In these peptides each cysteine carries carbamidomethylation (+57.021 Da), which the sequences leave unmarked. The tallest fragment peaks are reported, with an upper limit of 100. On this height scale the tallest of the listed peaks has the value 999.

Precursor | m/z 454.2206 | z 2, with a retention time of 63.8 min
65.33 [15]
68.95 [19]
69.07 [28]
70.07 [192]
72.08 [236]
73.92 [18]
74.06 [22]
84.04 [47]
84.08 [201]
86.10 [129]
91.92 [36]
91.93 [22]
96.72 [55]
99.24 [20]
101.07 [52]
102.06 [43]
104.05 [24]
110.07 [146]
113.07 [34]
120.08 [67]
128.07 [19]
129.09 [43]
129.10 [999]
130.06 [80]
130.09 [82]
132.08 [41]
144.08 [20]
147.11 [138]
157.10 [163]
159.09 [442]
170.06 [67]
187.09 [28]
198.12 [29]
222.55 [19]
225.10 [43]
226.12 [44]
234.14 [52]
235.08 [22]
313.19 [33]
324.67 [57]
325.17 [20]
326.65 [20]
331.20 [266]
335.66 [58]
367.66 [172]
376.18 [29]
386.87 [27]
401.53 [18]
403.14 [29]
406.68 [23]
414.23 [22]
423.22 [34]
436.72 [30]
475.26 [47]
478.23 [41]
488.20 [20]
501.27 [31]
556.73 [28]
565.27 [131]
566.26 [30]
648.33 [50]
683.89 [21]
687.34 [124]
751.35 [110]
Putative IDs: {"GVWSM[+15.9949]PSK": "99%"}
Calculated monoisotopic mass: 906.4269 Da; Precursor mass error: -0.3 ppm; Intensity explained: 68%; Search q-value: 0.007; Protein: Palmitoyl-protein thioesterase ABHD10, mitochondrial (ABHD10, Q9NUJ1); Residues: 201-208
Assigned peaks:
147.11	y1
234.14	y2
331.20	y3
478.23	y4
565.27	y5
751.35	y6
376.18	y6^2+
157.10	b2
130.09	y1-NH3
313.19	y3-H2O
414.23	y4-CH4SO
501.27	y5-CH4SO
687.34	y6-CH4SO
367.66	y6-NH3^2+
325.17	b3-H2O
129.10	a2
235.08	internal SM[+15.9949]
70.07	Imm-P
72.08	Imm-V
84.08	Imm-K-NH3
104.05	Imm-M
159.09	Imm-W

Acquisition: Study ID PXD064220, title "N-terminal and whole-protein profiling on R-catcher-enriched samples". The sample was obtained from Homo sapiens. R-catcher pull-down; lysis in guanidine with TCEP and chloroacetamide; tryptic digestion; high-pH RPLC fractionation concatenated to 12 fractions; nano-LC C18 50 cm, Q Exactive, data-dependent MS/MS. Sample conditions: material: cell line lysate, R-catcher-enriched proteins; treatment: R-catcher pull-down (N-terminal arginylation binder); extract: whole-protein tryptic digest, high-pH RPLC fractionated; fraction: high-pH fraction 05. For digestion, trypsin was used. Fragmentation by HCD; spectra measured on Q Exactive.